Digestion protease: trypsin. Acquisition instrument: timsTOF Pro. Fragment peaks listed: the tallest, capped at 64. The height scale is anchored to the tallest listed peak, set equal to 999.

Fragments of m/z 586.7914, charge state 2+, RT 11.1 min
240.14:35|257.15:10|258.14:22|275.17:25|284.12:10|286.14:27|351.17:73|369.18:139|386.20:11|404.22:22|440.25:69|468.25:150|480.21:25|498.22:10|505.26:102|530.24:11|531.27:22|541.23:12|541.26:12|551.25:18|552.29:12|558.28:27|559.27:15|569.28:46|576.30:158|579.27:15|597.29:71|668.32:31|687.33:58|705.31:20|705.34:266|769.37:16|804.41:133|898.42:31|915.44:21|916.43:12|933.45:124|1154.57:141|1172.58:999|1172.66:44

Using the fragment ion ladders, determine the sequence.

Given a precursor m/z of 586.7914 and a charge of 2+, the neutral mass equals 1171.568 Da.

From a start of water plus a proton (19.018), the y ions read from the C-terminal end:
y2 275.17: +256.15 = tentatively K + Q, order unknown
y3 404.22: +129.05 = E
y4 505.26: +101.04 = T
y5 576.30: +71.04 = A
y6 705.34: +129.04 = E
y7 804.41: +99.07 = V
y8 933.45: +129.04 = E
From the last y ion to the intact peptide (MH+): 239.13 = a gap of unknown composition

The b ladder begins at 1.007 (a proton) and is read from the N-terminus:
b ion 240.14: +239.13 = a gap of unknown composition
b ion 369.18: +129.04 = E
b ion 468.25: +99.07 = V
b ion 597.29: +129.04 = E
b ion 668.32: +71.03 = A
b ion 769.37: +101.05 = T
b ion 898.42: +129.05 = E
Between the last b ion and the whole peptide (MH+ - H2O): 256.14 = tentatively K + Q, order unknown

Together the steps give [gap 239.13]EVEATE[gap 256.15], with each open stretch written as its mass.

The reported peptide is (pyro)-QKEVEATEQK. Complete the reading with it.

239.13 Da is (pyro)-QK, whose residues add up to 239.127.
256.15 Da is QK, whose residues add up to 256.154.
Whole peptide: calculated 1171.572 Da, measured 1171.568.

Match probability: 0.99
Annotation: {"275.17": "y2", "404.22": "y3", "505.26": "y4", "576.30": "y5", "705.34": "y6", "804.41": "y7", "933.45": "y8", "531.27": "y9^2+", "240.14": "b2", "369.18": "b3", "468.25": "b4", "597.29": "b5", "668.32": "b6", "769.37": "b7", "898.42": "b8", "258.14": "y2-NH3", "386.20": "y3-H2O", "559.27": "y5-NH3", "687.33": "y6-H2O", "915.44": "y8-H2O", "916.43": "y8-NH3", "351.17": "b3-H2O", "579.27": "b5-H2O", "440.25": "a4", "1172.58": "prec"}